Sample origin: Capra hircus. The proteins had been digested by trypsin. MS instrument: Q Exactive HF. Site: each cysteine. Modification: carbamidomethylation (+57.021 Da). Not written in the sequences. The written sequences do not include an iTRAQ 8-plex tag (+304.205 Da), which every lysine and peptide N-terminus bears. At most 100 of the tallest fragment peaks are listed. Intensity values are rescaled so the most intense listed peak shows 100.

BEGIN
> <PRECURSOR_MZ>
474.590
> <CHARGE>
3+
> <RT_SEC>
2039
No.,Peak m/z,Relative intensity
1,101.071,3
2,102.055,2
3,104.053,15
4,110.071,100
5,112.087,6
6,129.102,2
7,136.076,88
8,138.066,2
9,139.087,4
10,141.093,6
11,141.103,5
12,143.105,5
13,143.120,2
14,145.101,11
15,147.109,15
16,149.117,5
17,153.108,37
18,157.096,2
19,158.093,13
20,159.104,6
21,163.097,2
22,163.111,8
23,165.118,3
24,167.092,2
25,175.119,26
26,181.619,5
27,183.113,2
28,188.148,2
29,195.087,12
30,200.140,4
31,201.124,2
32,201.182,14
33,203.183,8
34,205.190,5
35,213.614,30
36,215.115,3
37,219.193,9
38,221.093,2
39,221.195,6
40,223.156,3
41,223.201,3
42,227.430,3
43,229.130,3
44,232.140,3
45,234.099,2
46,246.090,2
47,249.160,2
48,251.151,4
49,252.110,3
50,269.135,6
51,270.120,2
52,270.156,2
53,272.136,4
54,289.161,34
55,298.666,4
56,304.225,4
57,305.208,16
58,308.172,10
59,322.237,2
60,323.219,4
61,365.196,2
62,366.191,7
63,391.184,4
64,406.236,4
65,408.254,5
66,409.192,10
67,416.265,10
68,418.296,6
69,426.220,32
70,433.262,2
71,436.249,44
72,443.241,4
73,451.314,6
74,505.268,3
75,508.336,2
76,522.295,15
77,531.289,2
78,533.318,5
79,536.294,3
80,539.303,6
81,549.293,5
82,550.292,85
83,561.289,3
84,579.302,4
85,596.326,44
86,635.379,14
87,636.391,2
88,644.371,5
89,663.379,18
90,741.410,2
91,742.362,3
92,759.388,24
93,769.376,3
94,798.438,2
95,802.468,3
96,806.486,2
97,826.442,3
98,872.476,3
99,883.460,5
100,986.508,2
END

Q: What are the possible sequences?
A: MNLYGLHGGR - 99%

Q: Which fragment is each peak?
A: 175.119 [y1]; 232.140 [y2]; 289.161 [y3]; 426.220 [y4]; 213.614 [y4(2+)]; 539.303 [y5]; 270.156 [y5(2+)]; 596.326 [y6]; 298.666 [y6(2+)]; 759.388 [y7]; 872.476 [y8]; 986.508 [y9]; 436.249 [b1]; 550.292 [b2]; 663.379 [b3]; 826.442 [b4]; 883.460 [b5]; 158.093 [y1-NH3]; 215.115 [y2-NH3]; 272.136 [y3-NH3]; 409.192 [y4-NH3]; 579.302 [y6-NH3]; 742.362 [y7-NH3]; 408.254 [a1]; 522.295 [a2]; 635.379 [a3]; 167.092 [internal HG-CO]; 195.087 [internal HG]; 221.093 [internal YG]; 223.156 [internal LH-CO]; 251.151 [internal LH]; 252.110 [internal HGG]; 308.172 [internal GLH]; 365.196 [internal GLHG]; 104.053 [immonium M]; 110.071 [immonium H]; 112.087 [immonium R-NH3]; 136.076 [immonium Y]